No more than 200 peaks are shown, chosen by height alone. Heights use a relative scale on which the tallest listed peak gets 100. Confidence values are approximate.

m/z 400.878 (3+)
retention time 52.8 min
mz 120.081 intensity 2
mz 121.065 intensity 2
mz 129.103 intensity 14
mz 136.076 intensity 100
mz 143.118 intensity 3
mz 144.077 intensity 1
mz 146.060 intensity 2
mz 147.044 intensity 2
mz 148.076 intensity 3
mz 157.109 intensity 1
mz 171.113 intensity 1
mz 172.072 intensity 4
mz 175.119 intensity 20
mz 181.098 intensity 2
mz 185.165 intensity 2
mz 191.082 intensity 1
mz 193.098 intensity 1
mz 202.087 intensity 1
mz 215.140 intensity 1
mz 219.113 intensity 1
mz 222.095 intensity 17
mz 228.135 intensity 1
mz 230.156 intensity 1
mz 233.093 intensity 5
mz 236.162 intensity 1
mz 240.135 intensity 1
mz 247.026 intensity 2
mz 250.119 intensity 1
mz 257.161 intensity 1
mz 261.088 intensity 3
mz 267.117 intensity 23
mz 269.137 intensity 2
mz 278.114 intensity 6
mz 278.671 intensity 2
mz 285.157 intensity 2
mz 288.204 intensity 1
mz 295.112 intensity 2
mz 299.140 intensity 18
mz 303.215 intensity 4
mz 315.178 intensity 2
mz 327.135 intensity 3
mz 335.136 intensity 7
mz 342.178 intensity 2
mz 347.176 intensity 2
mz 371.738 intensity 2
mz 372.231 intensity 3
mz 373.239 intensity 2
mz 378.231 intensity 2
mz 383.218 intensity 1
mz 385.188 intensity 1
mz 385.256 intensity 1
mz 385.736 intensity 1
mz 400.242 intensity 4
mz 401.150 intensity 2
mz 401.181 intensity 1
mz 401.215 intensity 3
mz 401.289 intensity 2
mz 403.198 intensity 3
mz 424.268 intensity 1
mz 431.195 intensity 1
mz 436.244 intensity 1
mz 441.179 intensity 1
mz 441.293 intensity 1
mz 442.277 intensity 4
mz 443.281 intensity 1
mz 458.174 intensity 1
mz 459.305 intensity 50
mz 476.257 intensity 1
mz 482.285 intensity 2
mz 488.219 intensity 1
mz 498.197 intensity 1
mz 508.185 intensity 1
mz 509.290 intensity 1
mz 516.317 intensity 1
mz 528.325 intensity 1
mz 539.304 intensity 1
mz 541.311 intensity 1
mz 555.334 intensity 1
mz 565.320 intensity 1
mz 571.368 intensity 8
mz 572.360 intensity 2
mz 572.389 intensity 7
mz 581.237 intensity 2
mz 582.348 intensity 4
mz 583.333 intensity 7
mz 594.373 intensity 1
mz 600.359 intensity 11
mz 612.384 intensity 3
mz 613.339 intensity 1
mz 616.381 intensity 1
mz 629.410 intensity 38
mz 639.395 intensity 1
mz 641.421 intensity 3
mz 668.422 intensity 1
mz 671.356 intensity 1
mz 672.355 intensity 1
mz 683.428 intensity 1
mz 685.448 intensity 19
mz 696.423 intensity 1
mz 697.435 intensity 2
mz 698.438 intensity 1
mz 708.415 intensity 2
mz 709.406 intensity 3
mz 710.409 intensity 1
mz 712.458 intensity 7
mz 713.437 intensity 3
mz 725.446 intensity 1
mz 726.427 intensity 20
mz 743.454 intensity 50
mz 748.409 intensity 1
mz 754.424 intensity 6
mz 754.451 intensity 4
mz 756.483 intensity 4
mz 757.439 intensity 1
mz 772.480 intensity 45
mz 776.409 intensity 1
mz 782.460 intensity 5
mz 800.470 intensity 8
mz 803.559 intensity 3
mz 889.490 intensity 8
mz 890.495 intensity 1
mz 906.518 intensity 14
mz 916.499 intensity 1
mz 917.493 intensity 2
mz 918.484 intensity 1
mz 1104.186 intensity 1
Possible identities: {"MYYNGIGVKR": "firm"}
PTMs: none | Theoretical neutral mass: 1199.6121 Da | Bonds covered: 7 of 9 | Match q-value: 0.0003 | Source protein: Protein sel-1 homolog 1 (SEL1L, Q9UBV2) | Residues: 492-501 | Taxon: Homo sapiens | Neutral mass: 1199.612 Da | Stretches of unproven order: M1-Y2, G7-V8
Assigned peaks: Y immonium 136.076 | GI-CO internal 143.118 | NG-CO internal 144.077 | y1-H2O 157.109 | GI internal 171.113 | NG internal 172.072 | y1 175.119 | GIG internal 228.135 | y4^2+ 230.156 | YN-CO internal 250.119 | a2 267.117 | YN internal 278.114 | NGI internal 285.157 | b2 295.112 | YY-CO internal 299.140 | y2 303.215 | YY internal 327.135 | YNG internal 335.136 | NGIG internal 342.178 | y7^2+ 372.231 | y3-NH3 385.256 | YYN internal 441.179 | y4-H2O 441.293 | y4-NH3 442.277 | y4-NH3 isotope 443.281 | b3 458.174 | y4 459.305 | YYNG internal 498.197 | y5 572.389 | y6-NH3 612.384 | y6 629.410 | y7-NH3 726.427 | y7 743.454 | y8-NH3 889.490 | y8-NH3 isotope 890.495 | y8 906.518

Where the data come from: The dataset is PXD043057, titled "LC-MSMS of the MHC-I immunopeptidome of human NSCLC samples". Source organism: Homo sapiens. The analysis was done without digesting the sample with a protease. The spectra were recorded on orbitrap.